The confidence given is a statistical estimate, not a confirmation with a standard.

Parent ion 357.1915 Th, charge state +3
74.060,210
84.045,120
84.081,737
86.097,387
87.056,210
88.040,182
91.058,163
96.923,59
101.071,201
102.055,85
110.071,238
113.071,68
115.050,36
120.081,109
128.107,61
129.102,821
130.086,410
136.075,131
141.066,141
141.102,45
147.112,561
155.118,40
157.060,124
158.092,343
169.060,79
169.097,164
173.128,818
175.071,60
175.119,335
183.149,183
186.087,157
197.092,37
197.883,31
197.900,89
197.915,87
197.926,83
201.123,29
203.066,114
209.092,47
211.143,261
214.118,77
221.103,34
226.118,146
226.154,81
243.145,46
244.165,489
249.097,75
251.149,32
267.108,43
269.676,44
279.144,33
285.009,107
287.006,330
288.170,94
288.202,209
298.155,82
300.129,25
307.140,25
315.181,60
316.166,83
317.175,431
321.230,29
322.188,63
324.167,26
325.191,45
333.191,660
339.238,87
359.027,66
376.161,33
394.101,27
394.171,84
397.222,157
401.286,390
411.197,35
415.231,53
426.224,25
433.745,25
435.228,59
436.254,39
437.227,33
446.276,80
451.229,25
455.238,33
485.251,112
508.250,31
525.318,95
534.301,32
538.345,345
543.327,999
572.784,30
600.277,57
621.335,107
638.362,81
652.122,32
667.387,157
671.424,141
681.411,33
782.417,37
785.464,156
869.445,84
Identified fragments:
175.119: y1
288.202: y2
401.286: y3
538.345: y4
269.676: y4++
667.387: y5
782.417: y6
869.445: y7
435.228: y7++
201.123: b2
158.092: y1-NH3
325.191: y5-H2O++
426.224: y7-H2O++
74.060: a1
173.128: a2
84.045: imm(E-H2O)
86.097: imm(L/I)
88.040: imm(D)
102.055: imm(E)
110.071: imm(H)
Plausible peptides:
#1 TVSDEHLLR - 0.99
Mods: none; Calculated mass: 1068.5564 Da; Error: -3.5 ppm; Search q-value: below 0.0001; From protein: Basigin (A0A5K4F2R6); Position in protein: 62-70; Species: Schistosoma mansoni; Measured neutral mass: 1068.553 Da; Order taken from the database: T1-V2
Looks chimeric with: VNANKPIWK (3+, m/z 357.21): y1 147.112, b2 214.118, y2 333.191, y3 446.276, y4 543.327, y5 671.424, y6 785.464

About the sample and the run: The sample is from Schistosoma mansoni. Recorded for this sample: material: esophageal fragment of adult worm; time: adult, 45 days after mouse infection. Protease: trypsin. The data come from Q Exactive HF.